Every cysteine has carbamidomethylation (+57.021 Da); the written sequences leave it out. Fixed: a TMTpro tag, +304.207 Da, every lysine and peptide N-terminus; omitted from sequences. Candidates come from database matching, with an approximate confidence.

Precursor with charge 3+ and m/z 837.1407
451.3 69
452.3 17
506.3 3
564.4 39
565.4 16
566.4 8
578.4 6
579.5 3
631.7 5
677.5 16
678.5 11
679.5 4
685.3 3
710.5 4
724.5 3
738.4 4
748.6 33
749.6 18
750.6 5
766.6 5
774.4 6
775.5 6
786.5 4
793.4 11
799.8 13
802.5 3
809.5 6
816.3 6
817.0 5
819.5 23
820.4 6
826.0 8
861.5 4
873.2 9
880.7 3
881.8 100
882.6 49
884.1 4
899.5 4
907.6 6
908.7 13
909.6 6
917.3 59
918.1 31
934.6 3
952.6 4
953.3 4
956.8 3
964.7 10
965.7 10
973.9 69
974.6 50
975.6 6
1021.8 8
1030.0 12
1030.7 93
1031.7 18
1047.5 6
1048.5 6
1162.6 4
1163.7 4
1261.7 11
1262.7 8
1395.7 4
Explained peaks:
y1 +K 451.3
y2 +L 564.4
y3 +L 677.5
y4 +A 748.6
y5 +I 861.5
b2 +CL 578.4
b4 +PV 774.4
b5 +C 934.6
b6 +I 1047.5
b7 +D 1162.6
b8 +V 1261.7
b10 2+ +GT 710.5
b13 2+ +DNI 881.8
b14 2+ +A 917.3
b15 2+ +L 973.9
b16 2+ +L 1030.0
b15-H2O 2+ 964.7
y1 13C 452.3
y2 13C 565.4
y4 13C 749.6
b8 13C 1262.7
Leading candidate: CLPVCIDVGTDNIALLK, probability 0.99
Molecular formula: C98[13C]14H191N23[15N]4O32S2 | Intensity explained: 52% | Backbone bonds with an ion: 12 of 16 | Taxon: Homo sapiens | Observed mass: 2508.400 Da

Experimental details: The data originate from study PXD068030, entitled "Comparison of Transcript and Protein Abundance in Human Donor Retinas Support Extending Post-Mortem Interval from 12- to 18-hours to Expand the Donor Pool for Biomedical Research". Species: Homo sapiens. Conditions of this sample: material: retina (macular punch inferior to fovea); mixed in multiplex: post-mortem interval 12 h and 18 h, 7 donors; fraction: high pH fraction 30% acetonitrile. Digestion was done with trypsin. Measured on Orbitrap Eclipse (CID). Fragment tolerance: 0.5 m/z.